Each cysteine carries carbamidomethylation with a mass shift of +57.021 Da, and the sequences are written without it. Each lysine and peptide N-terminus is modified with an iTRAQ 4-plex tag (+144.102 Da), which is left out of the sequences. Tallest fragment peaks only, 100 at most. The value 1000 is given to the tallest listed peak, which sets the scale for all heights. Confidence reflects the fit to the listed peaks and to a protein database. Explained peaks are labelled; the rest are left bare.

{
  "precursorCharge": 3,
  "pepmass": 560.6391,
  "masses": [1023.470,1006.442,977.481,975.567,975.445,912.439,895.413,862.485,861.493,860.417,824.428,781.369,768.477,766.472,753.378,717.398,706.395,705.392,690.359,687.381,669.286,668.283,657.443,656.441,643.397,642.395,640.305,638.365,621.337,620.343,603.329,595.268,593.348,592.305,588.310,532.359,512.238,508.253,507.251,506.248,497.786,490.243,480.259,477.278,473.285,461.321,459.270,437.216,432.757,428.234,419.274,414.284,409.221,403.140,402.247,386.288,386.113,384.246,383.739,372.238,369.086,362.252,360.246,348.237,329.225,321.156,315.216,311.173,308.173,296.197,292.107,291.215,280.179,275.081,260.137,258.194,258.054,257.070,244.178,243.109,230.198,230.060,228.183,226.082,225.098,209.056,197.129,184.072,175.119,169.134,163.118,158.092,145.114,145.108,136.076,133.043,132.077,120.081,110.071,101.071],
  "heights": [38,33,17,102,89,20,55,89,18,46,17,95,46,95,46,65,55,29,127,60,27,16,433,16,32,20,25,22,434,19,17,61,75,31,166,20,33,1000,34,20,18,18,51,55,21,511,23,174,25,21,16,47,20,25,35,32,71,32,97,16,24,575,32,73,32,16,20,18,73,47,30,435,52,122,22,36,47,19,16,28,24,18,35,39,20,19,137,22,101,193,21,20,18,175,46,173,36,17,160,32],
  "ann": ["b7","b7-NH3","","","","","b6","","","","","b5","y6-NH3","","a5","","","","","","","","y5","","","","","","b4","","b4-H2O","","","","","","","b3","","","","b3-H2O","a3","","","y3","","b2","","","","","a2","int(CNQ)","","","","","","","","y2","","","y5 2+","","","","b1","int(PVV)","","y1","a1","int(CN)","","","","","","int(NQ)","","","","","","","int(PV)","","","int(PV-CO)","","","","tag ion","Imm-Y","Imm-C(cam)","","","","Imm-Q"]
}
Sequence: YEAICNQPVVAK (confidence 0.99)
Modifications: only the fixed ones | Molecular formula: C69[13C]6H122N18[15N]2O21S | Explained intensity: 64% | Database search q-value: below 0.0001

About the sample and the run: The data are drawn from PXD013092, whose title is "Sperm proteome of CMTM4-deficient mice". The sample material stems from Mus musculus. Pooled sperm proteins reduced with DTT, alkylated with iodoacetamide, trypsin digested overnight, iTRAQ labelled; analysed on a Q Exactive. Recorded for this sample: material: sperm; itraq mix: Cmtm4 knockout and wild type. Digestion was done with trypsin. These spectra were measured on Q Exactive.